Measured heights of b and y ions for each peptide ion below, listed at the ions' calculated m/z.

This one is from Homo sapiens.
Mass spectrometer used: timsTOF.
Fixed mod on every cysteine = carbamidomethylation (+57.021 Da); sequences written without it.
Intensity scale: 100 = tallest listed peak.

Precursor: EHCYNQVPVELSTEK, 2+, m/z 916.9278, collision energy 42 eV
267.109 ... 67% = b2
427.139 ... 100% = b3
464.235 ... 48% = y4
704.246 ... 33% = b5
832.304 ... 48% = b6
902.483 ... 72% = y8
931.373 ... 44% = b7
1129.610 ... 40% = y10
1243.653 ... 48% = y11

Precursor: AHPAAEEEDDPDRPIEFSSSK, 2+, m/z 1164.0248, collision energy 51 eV
408.209 ... 41% = y4
448.230 ... 84% = b5
555.277 ... 100% = y5
577.273 ... 71% = b6
950.385 ... 18% = b9
1065.412 ... 23% = b10
1165.585 ... 41% = y10
1377.664 ... 19% = y12

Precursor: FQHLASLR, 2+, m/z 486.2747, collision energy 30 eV
288.203 ... 99% = y2
375.235 ... 85% = y3
413.193 ... 38% = b3
446.272 ... 65% = y4
559.356 ... 100% = y5
696.415 ... 96% = y6
824.474 ... 32% = y7

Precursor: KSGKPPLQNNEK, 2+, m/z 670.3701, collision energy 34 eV
401.251 ... 54% = b4
498.303 ... 56% = b5
745.384 ... 69% = y6
842.437 ... 39% = y7
939.489 ... 100% = y8

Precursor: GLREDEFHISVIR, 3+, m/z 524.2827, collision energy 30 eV
387.271 ... 40% = y3
474.303 ... 83% = y4
571.283 ... 60% = b5
587.388 ... 58% = y5
592.788 ... 100% = b10++
700.326 ... 96% = b6
700.868 ... 87% = y11++
724.446 ... 48% = y6
847.394 ... 73% = b7
984.453 ... 40% = b8

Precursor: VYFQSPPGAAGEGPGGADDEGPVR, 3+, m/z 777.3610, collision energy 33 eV
410.207 ... 69% = b3
428.262 ... 56% = y4
535.249 ... 85% = y11++
538.266 ... 56% = b4
557.304 ... 37% = y5
563.760 ... 75% = y12++
625.298 ... 28% = b5
628.281 ... 56% = y13++
656.792 ... 62% = y14++
672.331 ... 64% = y6
692.310 ... 70% = y15++
722.351 ... 32% = b6
787.358 ... 27% = y7
853.392 ... 100% = y19++
858.395 ... 19% = y8
876.425 ... 38% = b8
896.908 ... 52% = y20++
915.417 ... 50% = y9
947.462 ... 68% = b9
960.938 ... 18% = y21++
972.438 ... 60% = y10
1018.499 ... 28% = b10
1069.491 ... 30% = y11
1126.512 ... 28% = y12
1204.563 ... 26% = b12
1383.614 ... 7% = y15

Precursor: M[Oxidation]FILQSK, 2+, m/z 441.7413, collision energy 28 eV
295.111 ... 100% = b2
362.203 ... 58% = y3
408.195 ... 37% = b3
475.287 ... 84% = y4
588.372 ... 55% = y5
649.338 ... 78% = b5
735.440 ... 37% = y6